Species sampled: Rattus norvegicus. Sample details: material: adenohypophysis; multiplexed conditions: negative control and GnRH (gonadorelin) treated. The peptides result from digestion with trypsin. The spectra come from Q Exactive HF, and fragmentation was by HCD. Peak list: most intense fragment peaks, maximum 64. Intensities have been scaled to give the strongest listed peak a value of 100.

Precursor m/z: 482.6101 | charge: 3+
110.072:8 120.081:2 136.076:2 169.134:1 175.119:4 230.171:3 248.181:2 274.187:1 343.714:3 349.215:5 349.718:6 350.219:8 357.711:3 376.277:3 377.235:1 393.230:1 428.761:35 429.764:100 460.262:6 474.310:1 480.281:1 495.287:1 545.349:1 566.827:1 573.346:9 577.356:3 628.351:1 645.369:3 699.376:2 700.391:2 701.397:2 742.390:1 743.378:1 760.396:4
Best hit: [TMT6plex]-TELIDGNTVVR [good]
Formula: C59[13C]4H109N16[15N]O21
Calculated mass: 1444.8088 Da
Precursor error: -0.3 ppm
Intensity explained: 14%
Bond coverage: 6 of 10
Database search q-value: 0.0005
Species: Rattus norvegicus
Precursor neutral mass: 1444.808 Da
Peaks accounted for: 175.119 -> y1, 230.171 -> tag ion, 274.187 -> y2, 460.262 -> b2, 545.349 -> a3, 573.346 -> b3, 645.369 -> y6, 742.390 -> y7-H2O, 760.396 -> y7